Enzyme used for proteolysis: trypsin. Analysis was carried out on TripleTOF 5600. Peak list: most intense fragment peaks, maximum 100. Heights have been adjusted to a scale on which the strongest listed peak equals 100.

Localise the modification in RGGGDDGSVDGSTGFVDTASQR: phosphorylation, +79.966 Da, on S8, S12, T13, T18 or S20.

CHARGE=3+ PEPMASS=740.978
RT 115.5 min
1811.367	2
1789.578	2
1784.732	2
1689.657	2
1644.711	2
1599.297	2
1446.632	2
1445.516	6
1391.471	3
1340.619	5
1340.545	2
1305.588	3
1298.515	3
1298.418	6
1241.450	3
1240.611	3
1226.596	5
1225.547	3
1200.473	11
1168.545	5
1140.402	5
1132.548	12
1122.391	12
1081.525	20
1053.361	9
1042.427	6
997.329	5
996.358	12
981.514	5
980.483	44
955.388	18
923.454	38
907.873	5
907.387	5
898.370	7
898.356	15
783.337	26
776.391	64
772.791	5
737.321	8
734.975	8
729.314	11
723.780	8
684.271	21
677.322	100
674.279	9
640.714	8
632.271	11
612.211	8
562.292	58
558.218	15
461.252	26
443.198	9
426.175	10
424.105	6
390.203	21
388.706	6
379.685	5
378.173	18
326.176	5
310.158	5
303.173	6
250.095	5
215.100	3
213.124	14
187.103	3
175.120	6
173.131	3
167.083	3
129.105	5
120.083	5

The site is S8: RGGGDDGS(+79.97)VDGSTGFVDTASQR. The signal assigned to b_10 at 996.358, b_11 at 1053.361 and y_11 at 1168.545 is compatible with S8 and not with S12. On the basis of b_10 at 996.358, b_11 at 1053.361 and y_10 at 1081.525, the site that fits is S8, not T13. The ions y_5 at 562.292, y_6 at 677.322 and y_7 at 776.391 fit S8 and not T18.

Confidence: 99%
Peak assignments:
- 677.322: y_6
- 776.391: y_7
- 562.292: y_5
- 980.483: y_9
- 923.454: y_8
- 461.252: y_4
- 783.337: b_9-H3PO4
- 684.271: b_8-H3PO4
- 390.203: y_3
- 1081.525: y_10
- 955.388: b_11-H3PO4
- 558.218: b_6
- 996.358: b_10
- 1122.391: b_12-H2O
- 1200.473: b_14-H3PO4
- 426.175: b_5-NH3
- 443.198: b_5
- 1053.361: b_11
- 674.279: b_15-H3PO4²⁺
- 734.975: prec-H2O³⁺
- 612.211: b_13-H2O²⁺
- 898.370: b_10-H3PO4
- 1445.516: b_15
- 303.173: y_2
- 175.120: y_1
- 1042.427: b_12-H3PO4
- 120.083: imm F
- 310.158: b_4-H2O
- 772.791: b_16²⁺
- 1140.402: b_12
- 1168.545: y_11
- 1340.619: y_13
- 1241.450: b_13
- 1446.632: b_16-H3PO4